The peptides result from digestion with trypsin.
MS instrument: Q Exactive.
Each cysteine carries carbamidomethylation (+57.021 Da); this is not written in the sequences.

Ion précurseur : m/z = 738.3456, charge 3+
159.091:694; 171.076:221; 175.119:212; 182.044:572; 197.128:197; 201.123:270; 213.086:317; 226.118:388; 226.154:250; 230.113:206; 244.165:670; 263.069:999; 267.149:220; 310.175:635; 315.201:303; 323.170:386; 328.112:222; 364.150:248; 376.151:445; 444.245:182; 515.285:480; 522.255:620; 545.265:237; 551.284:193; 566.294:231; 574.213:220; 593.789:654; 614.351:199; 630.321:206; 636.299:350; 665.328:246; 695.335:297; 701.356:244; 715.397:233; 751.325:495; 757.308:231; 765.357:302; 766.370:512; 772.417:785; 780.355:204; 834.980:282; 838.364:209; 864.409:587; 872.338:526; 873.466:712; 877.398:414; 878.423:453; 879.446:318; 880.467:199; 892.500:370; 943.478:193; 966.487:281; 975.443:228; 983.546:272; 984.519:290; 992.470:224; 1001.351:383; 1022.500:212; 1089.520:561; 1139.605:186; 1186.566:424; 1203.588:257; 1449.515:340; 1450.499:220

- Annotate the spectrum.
  244.165 → y2
315.201 → y3
444.245 → y4
515.285 → y5
614.351 → y6
715.397 → y7
772.417 → y8
873.466 → y9
263.069 → b2
376.151 → b3
838.364 → b7
574.213 → b5-H2O
364.150 → int(SEF)

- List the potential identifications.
  DM(ox)LSEFVEGSTQTGTVAEAPK
Certainty: 99%
Likely also present: KPDDWDDEM(ox)DGEWEPPQIDNPDYK, 4+, precursor 738.31. Ions: b2 226.154, y2 310.175, y4 522.255, y5 636.299, y6 751.325, b6 757.308, y7 864.409, b7 872.338, y8 992.470, y9 1089.520, y10 1186.566, b12 1449.515